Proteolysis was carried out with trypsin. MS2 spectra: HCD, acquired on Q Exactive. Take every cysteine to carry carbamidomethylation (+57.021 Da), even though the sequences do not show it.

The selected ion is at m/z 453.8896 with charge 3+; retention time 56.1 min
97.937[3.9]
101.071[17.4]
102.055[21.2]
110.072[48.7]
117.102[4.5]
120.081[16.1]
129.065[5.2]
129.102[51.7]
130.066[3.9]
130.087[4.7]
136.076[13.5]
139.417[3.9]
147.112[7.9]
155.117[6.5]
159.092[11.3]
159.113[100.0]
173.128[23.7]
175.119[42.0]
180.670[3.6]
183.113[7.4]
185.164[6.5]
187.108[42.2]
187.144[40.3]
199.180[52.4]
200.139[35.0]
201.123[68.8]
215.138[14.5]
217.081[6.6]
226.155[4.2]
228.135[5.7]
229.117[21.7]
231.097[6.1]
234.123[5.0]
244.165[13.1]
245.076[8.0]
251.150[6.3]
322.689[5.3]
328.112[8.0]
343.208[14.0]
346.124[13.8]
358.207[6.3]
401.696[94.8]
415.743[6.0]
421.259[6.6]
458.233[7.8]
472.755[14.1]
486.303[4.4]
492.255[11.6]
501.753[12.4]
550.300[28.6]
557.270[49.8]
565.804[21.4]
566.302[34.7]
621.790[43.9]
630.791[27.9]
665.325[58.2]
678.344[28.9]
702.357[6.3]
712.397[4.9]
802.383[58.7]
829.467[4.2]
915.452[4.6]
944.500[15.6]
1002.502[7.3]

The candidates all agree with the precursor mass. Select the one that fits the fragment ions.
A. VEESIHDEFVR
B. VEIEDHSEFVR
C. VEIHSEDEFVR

Candidate A. Tally of matched b and y ions: 12 for A, 5 for B and 7 for C.

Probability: 99%
Identified fragments: y1 175.119, y3 421.259, y4 550.300, y5 665.325, y6 802.383, y6++ 401.696, y7 915.452, y7++ 458.233, y8 1002.502, y8++ 501.753, y10++ 630.791, b2 229.117, y9-H2O++ 557.270, y10-H2O++ 621.790, a2 201.123, int. ES 217.081, int. DE 245.076, int. IH 251.150, int. EES-H2O 328.112, int. EES 346.124, E immonium 102.055, H immonium 110.072, F immonium 120.081